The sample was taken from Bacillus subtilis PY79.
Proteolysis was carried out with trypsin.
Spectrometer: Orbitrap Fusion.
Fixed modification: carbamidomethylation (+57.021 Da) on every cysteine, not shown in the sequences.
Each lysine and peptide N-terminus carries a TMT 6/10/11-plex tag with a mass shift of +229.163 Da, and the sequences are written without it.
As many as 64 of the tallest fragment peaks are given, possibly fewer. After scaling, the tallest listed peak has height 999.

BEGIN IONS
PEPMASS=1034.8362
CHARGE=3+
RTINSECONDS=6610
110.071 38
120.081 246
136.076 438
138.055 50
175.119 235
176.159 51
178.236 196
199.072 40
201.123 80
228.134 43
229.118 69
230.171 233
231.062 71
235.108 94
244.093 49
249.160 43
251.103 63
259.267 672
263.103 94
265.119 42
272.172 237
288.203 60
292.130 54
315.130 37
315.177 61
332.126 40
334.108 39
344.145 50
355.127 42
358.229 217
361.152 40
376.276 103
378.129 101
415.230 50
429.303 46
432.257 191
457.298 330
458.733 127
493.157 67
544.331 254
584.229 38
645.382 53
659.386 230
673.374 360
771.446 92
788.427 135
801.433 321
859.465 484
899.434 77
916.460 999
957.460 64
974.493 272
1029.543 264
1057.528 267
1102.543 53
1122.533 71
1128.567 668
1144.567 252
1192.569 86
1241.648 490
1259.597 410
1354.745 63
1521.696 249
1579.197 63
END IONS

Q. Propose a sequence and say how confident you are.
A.
- QVSEQDLDDFDYIIAM[Oxidation]DAENIGSLR (confidence 0.99)

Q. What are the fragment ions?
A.
  916.460 b6
  1128.567 y11-CH4SO
  1241.648 y12-CH4SO
  859.465 y8
  136.076 imm. Y
  1259.597 b9
  673.374 b4
  457.298 b2
  801.433 b5
  974.493 y9
  1057.528 y10-CH4SO
  1029.543 b7
  544.331 b3
  1144.567 b8
  1521.696 b11
  120.081 imm. F
  175.119 y1
  230.171 tag ion
  659.386 y6
  358.229 b1
  432.257 y4
  788.427 y7
  378.129 internal DDF
  263.103 internal DF
  235.108 internal DF-CO
  1192.569 y11
  201.123 internal SL
  899.434 b6-NH3
  231.062 internal DD
  229.118 internal DL
  493.157 internal DDFD
  957.460 y9-NH3
  288.203 y2
  645.382 a4
  344.145 internal DLD
  415.230 y4-NH3
  244.093 internal QD
  429.303 a2
  228.134 internal NI
  334.108 internal AM[Oxidation]D
  315.130 internal AEN

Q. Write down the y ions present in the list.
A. y1, y2, y4, y6, y7, y8, y9 and y11.